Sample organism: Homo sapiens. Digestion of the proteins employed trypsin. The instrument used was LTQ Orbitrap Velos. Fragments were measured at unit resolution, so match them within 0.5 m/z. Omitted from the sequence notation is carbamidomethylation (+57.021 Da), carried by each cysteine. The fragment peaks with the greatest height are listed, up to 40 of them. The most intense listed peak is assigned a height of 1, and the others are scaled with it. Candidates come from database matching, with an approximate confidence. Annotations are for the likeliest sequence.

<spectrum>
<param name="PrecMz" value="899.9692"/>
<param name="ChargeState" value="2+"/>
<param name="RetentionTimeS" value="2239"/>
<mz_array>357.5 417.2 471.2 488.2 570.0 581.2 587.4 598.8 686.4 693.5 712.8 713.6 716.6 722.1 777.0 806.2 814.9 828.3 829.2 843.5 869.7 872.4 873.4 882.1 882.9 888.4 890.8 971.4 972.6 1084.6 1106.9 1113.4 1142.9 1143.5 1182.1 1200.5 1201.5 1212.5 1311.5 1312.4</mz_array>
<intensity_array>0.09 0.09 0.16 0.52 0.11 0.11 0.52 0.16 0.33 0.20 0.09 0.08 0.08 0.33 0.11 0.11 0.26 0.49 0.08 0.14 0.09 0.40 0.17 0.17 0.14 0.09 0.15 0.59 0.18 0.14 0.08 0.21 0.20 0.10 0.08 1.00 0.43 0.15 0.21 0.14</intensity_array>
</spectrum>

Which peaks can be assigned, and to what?
y3 +QNR (417.2) | y4 +A (488.2) | y5 +V (587.4) | y6 +V (686.4) | y7 +W (872.4) | y8 +V (971.4) | y10 +GD (1143.5) | y11 +G (1200.5) | y13^2 +GK (693.5) | y14^2 +G (722.1) | y16^2 +GE (814.9) | y17^2 +G (843.5) | b6 (471.2) | b10 (828.3) | b12 +VW (1113.4) | b13 +V (1212.5) | b14 +V (1311.5) | y14-H2O^2 (712.8) | b7-H2O (581.2) | precursor-H2O^2 (890.8) | b10 iso1 (829.2) | y7 iso1 (873.4) | y11 iso1 (1201.5) | b14 iso1 (1312.4)

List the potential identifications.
{"LGGEGGKGGDVWVVAQNR": "very strong, 99%"}

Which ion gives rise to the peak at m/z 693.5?
At m/z 693.5 the ion is y13^2, which denotes the last 13 residues (GKGGDVWVVAQNR), charge 2+.

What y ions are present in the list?
y3, y4, y5, y6, y7, y8, y10, y11, y13, y14, y16 and y17.

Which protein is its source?
GTP-binding protein 10 (GTPBP10, A4D1E9), residues 35 to 52.

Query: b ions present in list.
b6, b10, b12, b13 and b14.